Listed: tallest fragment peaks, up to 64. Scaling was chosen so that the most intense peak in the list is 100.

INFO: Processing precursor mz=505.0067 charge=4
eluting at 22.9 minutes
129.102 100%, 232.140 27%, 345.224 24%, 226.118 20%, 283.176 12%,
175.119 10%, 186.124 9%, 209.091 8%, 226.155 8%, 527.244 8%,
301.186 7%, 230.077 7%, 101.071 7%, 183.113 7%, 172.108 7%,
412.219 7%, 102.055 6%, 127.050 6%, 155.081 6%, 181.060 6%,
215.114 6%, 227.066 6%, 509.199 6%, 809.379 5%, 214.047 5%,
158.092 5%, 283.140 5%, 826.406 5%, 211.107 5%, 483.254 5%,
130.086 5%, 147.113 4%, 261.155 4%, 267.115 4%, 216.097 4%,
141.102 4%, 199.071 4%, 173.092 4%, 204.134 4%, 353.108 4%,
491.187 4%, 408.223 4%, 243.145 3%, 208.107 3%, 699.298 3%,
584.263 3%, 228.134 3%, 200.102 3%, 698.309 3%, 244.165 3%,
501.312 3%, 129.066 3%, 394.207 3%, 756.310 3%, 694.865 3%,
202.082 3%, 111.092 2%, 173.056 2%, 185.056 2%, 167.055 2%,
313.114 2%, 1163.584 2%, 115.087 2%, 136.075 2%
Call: LNDSQAPKADAQQNKFNK
Confidence: 0.90
Mods: none
Elemental formula: C85H137N27O30
Theoretical neutral mass: 2016.0025 Da
Mass error: -2.4 ppm
Matched intensity: 31%
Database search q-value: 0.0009
Protein match: Immunoglobulin G-binding protein A (spa, P38507)
Residues: 85-102
Protein's organism: Staphylococcus aureus
Order taken from the database: L1-N2, D3-A6, P7-K8, A9-K15
Peak identities:
129.102 100% y1-H2O, 232.140 27% unknown, 345.224 24% unknown, 226.118 20% unknown, 283.176 12% unknown,
175.119 10% unknown, 186.124 9% unknown, 209.091 8% unknown, 226.155 8% unknown, 527.244 8% unknown,
301.186 7% unknown, 230.077 7% unknown, 101.071 7% Imm-Q, 183.113 7% unknown, 172.108 7% unknown,
412.219 7% unknown, 102.055 6% unknown, 127.050 6% unknown, 155.081 6% unknown, 181.060 6% unknown,
215.114 6% unknown, 227.066 6% unknown, 509.199 6% unknown, 809.379 5% unknown, 214.047 5% unknown,
158.092 5% unknown, 283.140 5% unknown, 826.406 5% unknown, 211.107 5% b2-NH3, 483.254 5% unknown,
130.086 5% y1-NH3, 147.113 4% y1, 261.155 4% y2, 267.115 4% unknown, 216.097 4% unknown,
141.102 4% unknown, 199.071 4% unknown, 173.092 4% unknown, 204.134 4% unknown, 353.108 4% unknown,
491.187 4% unknown, 408.223 4% y3, 243.145 3% y2-H2O, 208.107 3% unknown, 699.298 3% unknown,
584.263 3% unknown, 228.134 3% b2, 200.102 3% unknown, 698.309 3% unknown, 244.165 3% unknown,
501.312 3% unknown, 129.066 3% unknown, 394.207 3% unknown, 756.310 3% unknown, 694.865 3% y12²⁺,
202.082 3% unknown, 111.092 2% unknown, 173.056 2% unknown, 185.056 2% unknown, 167.055 2% unknown,
313.114 2% unknown, 1163.584 2% y10, 115.087 2% unknown, 136.075 2% unknown

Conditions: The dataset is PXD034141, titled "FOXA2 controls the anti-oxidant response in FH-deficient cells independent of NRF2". Organism of origin: Mus musculus. Protease used: trypsin. Instrument: Q Exactive HF (fragmentation by HCD).